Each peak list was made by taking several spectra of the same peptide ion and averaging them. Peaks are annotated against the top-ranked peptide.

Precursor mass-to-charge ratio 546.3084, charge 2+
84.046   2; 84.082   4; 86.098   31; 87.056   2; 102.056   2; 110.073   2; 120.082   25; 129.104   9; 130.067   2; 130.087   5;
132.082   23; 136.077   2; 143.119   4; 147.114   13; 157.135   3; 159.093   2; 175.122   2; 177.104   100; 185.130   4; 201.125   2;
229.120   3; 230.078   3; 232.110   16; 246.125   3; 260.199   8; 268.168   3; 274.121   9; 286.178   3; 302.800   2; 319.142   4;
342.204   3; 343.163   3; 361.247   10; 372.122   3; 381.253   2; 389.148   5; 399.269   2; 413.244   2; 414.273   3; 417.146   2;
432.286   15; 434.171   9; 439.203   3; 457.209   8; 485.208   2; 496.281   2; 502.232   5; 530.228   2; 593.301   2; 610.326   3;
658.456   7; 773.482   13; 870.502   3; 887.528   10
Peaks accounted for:
84.082: imm. K-NH3
86.098: imm. L/I
87.056: imm. N
120.082: imm. F
129.104: y1-H2O
130.087: y1-NH3
147.114: y1
157.135: internal LA-CO
177.104: a1
185.130: internal LA
201.125: internal DL-CO
229.120: internal DL
230.078: internal ND
260.199: y2
268.168: internal LAT-H2O
286.178: internal LAT
319.142: b2
342.204: internal DLL
343.163: internal NDL
361.247: y3
399.269: internal LLAT
413.244: internal DLLA
414.273: y4-H2O
417.146: b3-NH3
432.286: y4
434.171: b3
530.228: b4-NH3
658.456: y6
773.482: y7
870.502: y8-NH3
887.528: y8
Possible sequences:
1) [Carbamidomethyl]-FNDLLATLK (almost certain)
Mods: carbamidomethylation on the N-terminus
Backbone bonds with an ion: 7 of 8
Protein: Aromatic-amino-acid aminotransferase (tyrB, P04693)
Location: 160-168
Organism: Escherichia coli
Order taken from the database: none

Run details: Sampled organism(s): Escherichia coli. Peptides were fragmented with HCD.